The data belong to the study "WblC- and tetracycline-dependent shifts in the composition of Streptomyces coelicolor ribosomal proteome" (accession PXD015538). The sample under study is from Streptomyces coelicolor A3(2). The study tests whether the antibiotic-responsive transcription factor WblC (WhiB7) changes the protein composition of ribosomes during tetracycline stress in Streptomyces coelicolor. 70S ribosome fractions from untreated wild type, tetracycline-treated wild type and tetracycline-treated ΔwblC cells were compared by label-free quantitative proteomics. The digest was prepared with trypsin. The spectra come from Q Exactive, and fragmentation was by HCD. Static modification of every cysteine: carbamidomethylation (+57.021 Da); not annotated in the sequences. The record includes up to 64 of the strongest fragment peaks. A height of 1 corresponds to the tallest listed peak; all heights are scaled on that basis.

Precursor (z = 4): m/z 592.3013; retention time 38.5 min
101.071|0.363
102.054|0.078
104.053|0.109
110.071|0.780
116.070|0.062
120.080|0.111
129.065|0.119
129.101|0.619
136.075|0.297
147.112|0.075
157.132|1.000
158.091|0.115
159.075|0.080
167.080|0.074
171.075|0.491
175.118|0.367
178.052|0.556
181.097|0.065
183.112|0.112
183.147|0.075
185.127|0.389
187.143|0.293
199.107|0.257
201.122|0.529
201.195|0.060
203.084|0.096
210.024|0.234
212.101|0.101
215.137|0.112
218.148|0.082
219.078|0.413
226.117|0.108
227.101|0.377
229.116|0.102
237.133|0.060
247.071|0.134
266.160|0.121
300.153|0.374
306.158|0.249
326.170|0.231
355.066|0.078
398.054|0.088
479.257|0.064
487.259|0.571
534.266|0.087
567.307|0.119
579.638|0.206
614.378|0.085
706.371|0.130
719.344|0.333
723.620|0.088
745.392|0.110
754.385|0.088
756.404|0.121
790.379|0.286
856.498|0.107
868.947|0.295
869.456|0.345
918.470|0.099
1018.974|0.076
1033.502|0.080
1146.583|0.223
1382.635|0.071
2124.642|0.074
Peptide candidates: {"ALDMAGAPEVHKLDKAGQVEMR": "99%"}
PTMs: none; Formula: C100H168N30O32S2; Mass error: -5.1 ppm; Explained intensity: 46%; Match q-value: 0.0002; Protein match: Tetratricopeptide repeat protein (SCO1790, Q9S210); Protein positions: 81-102; Species: Streptomyces coelicolor; Precursor neutral mass: 2365.176 Da; Residues the ladder does not order: A1-L2, M4-A7, P8-V10, H11-K12, G17-Q18, V19-E20
Fragment assignments:
imm Q	101.071
imm E	102.054
imm M	104.053
imm H	110.071
a2	157.132
y1-NH3	158.091
y1	175.118
b2	185.127
int(GAP)	226.117
b3	300.153
y2	306.158
int(PEV)	326.170
y4	534.266
y15^3	579.638
y12^2	706.371
y6	719.344
y7	790.379
y15^2	868.947
y15^2+i	869.456
y8	918.470
y9	1033.502
y10	1146.583